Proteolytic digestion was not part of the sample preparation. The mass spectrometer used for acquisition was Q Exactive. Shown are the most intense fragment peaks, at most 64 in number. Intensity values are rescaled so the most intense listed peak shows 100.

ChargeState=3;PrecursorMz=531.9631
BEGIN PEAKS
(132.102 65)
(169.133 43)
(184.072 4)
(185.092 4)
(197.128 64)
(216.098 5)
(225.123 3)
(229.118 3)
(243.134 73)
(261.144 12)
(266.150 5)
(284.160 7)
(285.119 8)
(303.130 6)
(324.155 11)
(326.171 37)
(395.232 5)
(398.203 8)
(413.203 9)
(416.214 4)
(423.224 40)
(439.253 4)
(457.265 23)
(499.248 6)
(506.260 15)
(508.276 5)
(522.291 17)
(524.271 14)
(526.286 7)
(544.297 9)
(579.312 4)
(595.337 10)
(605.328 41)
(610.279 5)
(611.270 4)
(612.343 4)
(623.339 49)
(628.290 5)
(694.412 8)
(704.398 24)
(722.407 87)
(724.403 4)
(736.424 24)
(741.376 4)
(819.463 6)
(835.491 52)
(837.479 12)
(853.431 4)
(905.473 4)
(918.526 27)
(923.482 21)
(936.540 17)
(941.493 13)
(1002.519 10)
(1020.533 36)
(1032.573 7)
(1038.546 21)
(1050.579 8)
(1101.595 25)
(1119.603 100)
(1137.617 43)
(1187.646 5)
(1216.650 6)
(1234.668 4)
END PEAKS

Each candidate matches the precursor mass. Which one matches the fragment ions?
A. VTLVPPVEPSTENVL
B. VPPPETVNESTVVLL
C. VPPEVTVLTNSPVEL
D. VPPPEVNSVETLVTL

Candidate C. Ion types: b and y; matched: 2 for A, 2 for B, 14 for C and 2 for D.

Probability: 98%
Peak assignments: 132.10 (y1) | 169.13 (a2) | 185.09 (SP internal) | 197.13 (b2) | 216.10 (TN internal) | 229.12 (EV internal) | 243.13 (y2-H2O) | 261.14 (y2) | 266.15 (SPV-H2O internal) | 284.16 (SPV internal) | 285.12 (TNS-H2O internal) | 303.13 (TNS internal) | 324.16 (PPE internal) | 326.17 (PEV internal) | 398.20 (NSPV internal) | 413.20 (SPVE internal) | 416.21 (LTNS internal) | 423.22 (b4) | 439.25 (y4-H2O) | 457.27 (y4) | 522.29 (b5) | 524.27 (PPEVT internal) | 526.29 (precursor-NH3+++) | 544.30 (y5) | 605.33 (b6-H2O) | 623.34 (b6) | 694.41 (a7) | 704.40 (b7-H2O) | 722.41 (b7) | 741.38 (y7-H2O) | 835.49 (b8) | 918.53 (b9-H2O) | 936.54 (b9) | 1032.57 (b10-H2O) | 1050.58 (b10) | 1119.60 (b11-H2O) | 1137.62 (b11) | 1216.65 (b12-H2O) | 1234.67 (b12)